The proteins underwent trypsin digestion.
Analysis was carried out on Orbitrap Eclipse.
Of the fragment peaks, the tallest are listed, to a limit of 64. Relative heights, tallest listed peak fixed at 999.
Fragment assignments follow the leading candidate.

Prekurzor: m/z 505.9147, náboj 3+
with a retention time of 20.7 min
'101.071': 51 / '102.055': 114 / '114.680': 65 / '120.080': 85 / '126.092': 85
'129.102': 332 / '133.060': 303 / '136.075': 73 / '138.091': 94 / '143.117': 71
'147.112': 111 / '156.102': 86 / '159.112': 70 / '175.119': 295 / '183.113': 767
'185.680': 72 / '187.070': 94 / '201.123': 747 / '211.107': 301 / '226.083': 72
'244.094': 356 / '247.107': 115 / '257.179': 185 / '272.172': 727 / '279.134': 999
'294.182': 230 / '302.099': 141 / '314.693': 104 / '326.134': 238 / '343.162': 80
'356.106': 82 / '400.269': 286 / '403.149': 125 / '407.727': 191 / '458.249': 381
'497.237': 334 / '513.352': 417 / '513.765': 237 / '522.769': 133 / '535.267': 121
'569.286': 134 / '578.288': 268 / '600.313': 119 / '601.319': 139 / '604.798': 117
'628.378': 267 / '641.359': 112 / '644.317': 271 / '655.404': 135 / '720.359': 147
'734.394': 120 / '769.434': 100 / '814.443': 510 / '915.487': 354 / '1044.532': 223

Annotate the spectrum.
{"a2+": 201.12, "y2+": 272.17, "y7+": 814.44, "y4+": 513.35, "y8++": 458.25, "DQ internal": 244.09, "y8+": 915.49, "b2-H2O+": 211.11, "y1+": 175.12, "y3+": 400.27, "y11++": 644.32, "y10-NH3++": 578.29, "y5+": 628.38, "b3-H2O+": 326.13, "y9-H2O++": 513.77, "y9+": 1044.53, "y7++": 407.73, "y4++": 257.18, "GED internal": 302.10, "y9++": 522.77, "TGED internal": 403.15, "a1+": 102.06, "y5++": 314.69, "GE internal": 187.07, "VDQ internal": 343.16, "Q immonium": 101.07}

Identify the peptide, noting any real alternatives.
EVDQETGEDLKPR (confidence 0.99)

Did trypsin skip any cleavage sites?
None present.

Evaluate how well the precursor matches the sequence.
The calculated value is m/z 505.9144, and the resulting error is +0.7 ppm.